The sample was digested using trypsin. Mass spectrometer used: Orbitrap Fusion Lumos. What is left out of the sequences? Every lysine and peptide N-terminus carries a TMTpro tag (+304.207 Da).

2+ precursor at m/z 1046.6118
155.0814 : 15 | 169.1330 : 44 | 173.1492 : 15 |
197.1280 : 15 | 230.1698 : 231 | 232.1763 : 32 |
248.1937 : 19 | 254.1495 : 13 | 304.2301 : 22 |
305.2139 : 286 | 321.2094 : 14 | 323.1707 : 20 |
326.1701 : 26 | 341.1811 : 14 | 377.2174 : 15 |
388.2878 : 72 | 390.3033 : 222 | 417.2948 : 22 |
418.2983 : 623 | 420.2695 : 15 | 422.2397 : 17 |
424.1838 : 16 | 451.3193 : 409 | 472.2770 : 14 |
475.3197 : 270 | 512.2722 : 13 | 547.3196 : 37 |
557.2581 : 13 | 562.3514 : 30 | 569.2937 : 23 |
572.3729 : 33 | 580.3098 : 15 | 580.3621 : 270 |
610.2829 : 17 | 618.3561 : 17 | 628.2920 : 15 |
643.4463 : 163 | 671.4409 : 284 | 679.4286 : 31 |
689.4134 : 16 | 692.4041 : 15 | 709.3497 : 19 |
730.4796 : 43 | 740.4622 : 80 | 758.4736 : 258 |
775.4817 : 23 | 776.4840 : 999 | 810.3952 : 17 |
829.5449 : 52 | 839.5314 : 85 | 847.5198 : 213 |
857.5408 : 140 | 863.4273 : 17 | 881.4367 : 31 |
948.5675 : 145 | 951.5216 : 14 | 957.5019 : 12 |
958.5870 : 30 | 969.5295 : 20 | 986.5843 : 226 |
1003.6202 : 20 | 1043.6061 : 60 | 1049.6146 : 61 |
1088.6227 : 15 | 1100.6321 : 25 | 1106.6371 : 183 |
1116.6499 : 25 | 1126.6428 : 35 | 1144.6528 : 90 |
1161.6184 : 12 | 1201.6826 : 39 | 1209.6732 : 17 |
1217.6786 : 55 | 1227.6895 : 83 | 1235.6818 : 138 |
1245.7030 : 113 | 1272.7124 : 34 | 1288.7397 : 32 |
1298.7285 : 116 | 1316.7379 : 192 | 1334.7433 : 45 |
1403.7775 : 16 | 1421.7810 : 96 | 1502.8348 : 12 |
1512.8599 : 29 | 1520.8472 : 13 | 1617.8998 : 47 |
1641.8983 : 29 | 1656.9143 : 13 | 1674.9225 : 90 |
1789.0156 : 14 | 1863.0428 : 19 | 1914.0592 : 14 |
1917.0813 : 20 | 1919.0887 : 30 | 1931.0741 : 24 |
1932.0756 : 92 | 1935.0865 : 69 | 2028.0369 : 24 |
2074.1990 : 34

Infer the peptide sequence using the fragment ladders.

The precursor is at m/z 1046.6118, its charge is 2+, and its neutral mass is 2091.209 Da.

y series, reading in from the C-terminus, initial value water plus a proton (19.018):
y1 451.3193: +432.3015 = K(+304.21)
y2 580.3621: +129.0428 = E
y3 679.4286: +99.0665 = V
y4 776.4840: +97.0554 = P
y5 847.5198: +71.0358 = A
y6 948.5675: +101.0477 = T
y7 1049.6146: +101.0471 = T
y8 1106.6371: +57.0225 = G
y9 1235.6818: +129.0447 = E
y10 1334.7433: +99.0615 = V
y11 1421.7810: +87.0377 = S
y12 1520.8472: +99.0662 = V
y13 1617.8998: +97.0526 = P
y14 1674.9225: +57.0227 = G
Whole peptide (MH+) minus the last y ion: 417.29 = L/I with the terminal +304.21

b series from the N-terminal end, starting value H+ (1.007):
b1 418.2983: +417.2910 = L/I with the terminal +304.21
b2 475.3197: +57.0214 = G
b3 572.3729: +97.0532 = P
b4 671.4409: +99.0680 = V
b5 758.4736: +87.0327 = S
b6 857.5408: +99.0672 = V
b7 986.5843: +129.0435 = E
b8 1043.6061: +57.0218 = G
b9 1144.6528: +101.0467 = T
b10 1245.7030: +101.0502 = T
b11 1316.7379: +71.0349 = A
b13 1512.8599: +196.1220 = a gap that fits P + V (order open)
b14 1641.8983: +129.0384 = E
The gap from the last b ion to the whole peptide (MH+, less water) is 432.31, which corresponds to K(+304.21)

Assigned peptide LGPVSVEGTTAPVEK, theoretical mass 2091.207 Da. The ladders do not distinguish L from I.

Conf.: high
Fragment assignments: 155.0814 [int. GP]; 169.1330 [int. PV-CO]; 197.1280 [int. PV]; 254.1495 [int. GPV]; 305.2139 [cleaved tag]; 326.1701 [int. PVE]; 341.1811 [int. GPVS]; 390.3033 [a1]; 418.2983 [b1]; 451.3193 [y1]; 475.3197 [b2]; 512.2722 [int. PVSVE]; 562.3514 [y2-H2O]; 569.2937 [int. PVSVEG]; 572.3729 [b3]; 580.3621 [y2]; 643.4463 [a4]; 671.4409 [b4]; 679.4286 [y3]; 730.4796 [a5]; 740.4622 [b5-H2O]; 758.4736 [b5]; 776.4840 [y4]; 829.5449 [a6]; 839.5314 [b6-H2O]; 847.5198 [y5]; 857.5408 [b6]; 948.5675 [y6]; 958.5870 [a7]; 986.5843 [b7]; 1043.6061 [b8]; 1049.6146 [y7]; 1088.6227 [y8-H2O]; 1106.6371 [y8]; 1126.6428 [b9-H2O]; 1144.6528 [b9]; 1217.6786 [y9-H2O]; 1227.6895 [b10-H2O]; 1235.6818 [y9]; 1245.7030 [b10]; 1288.7397 [a11]; 1298.7285 [b11-H2O]; 1316.7379 [b11]; 1334.7433 [y10]; 1403.7775 [y11-H2O]; 1421.7810 [y11]; 1502.8348 [y12-H2O]; 1512.8599 [b13]; 1520.8472 [y12]; 1617.8998 [y13]; 1641.8983 [b14]; 1656.9143 [y14-H2O]; 1674.9225 [y14]